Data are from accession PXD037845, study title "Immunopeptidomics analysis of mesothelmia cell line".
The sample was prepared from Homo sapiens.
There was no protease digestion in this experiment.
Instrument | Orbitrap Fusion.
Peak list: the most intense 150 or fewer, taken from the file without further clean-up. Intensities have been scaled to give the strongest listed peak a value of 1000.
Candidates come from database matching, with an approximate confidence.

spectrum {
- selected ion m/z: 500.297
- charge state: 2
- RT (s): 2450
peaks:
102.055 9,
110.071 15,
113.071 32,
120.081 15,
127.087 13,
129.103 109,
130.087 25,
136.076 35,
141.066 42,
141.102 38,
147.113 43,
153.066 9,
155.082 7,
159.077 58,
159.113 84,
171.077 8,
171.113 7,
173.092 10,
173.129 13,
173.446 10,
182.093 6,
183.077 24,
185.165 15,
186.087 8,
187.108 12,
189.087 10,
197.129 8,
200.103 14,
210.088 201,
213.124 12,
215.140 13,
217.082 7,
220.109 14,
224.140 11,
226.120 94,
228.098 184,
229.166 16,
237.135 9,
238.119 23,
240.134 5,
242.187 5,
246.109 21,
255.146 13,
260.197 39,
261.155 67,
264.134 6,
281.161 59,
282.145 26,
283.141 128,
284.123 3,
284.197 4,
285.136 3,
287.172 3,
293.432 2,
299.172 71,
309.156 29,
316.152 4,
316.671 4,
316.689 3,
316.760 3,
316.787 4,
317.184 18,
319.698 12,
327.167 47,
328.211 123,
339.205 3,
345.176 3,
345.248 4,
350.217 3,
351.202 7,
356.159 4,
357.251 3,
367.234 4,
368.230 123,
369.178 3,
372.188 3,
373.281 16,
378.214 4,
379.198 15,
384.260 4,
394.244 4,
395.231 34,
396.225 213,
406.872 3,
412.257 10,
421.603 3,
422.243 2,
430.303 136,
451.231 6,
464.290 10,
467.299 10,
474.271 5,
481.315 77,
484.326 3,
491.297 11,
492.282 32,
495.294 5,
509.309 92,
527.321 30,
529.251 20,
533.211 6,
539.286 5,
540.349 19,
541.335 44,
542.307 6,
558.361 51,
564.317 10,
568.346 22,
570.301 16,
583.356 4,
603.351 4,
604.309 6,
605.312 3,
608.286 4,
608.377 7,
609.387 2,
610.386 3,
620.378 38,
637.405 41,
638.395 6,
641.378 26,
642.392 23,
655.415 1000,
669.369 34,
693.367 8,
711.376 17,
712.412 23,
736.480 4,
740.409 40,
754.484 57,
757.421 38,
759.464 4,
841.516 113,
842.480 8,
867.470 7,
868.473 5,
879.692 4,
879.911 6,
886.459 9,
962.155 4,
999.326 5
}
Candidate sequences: {"GTSVPQGLLK": "99%"}
PTMs: none
Intensity explained: 63%
Backbone bonds with an ion: 8 of 9
Source protein: Leucine-rich repeat-containing protein 40 (LRRC40, Q9H9A6)
Protein positions: 24-33
Residues whose order the peaks leave open: G1-T2
Identified fragments: 147.11 is y1; 260.20 is y2; 373.28 is y3; 430.30 is y4; 558.36 is y5; 655.42 is y6; 328.21 is y6++; 754.48 is y7; 841.52 is y8; 159.08 is b2; 246.11 is b3; 345.18 is b4; 129.10 is y1-H2O; 130.09 is y1-NH3; 242.19 is y2-H2O; 541.34 is y5-NH3; 638.40 is y6-NH3; 319.70 is y6-NH3++; 412.26 is y8-H2O++; 141.07 is b2-H2O; 228.10 is b3-H2O; 327.17 is b4-H2O; 317.18 is a4; 159.11 is int SV-CO; 171.08 is int TS-H2O; 171.11 is int GL; 186.09 is int QG; 187.11 is int SV; 189.09 is int TS; 197.13 is int VP; 226.12 is int PQ; 283.14 is int PQG; 284.20 is int GLL; 299.17 is int QGL; 396.23 is int PQGL; 509.31 is int PQGLL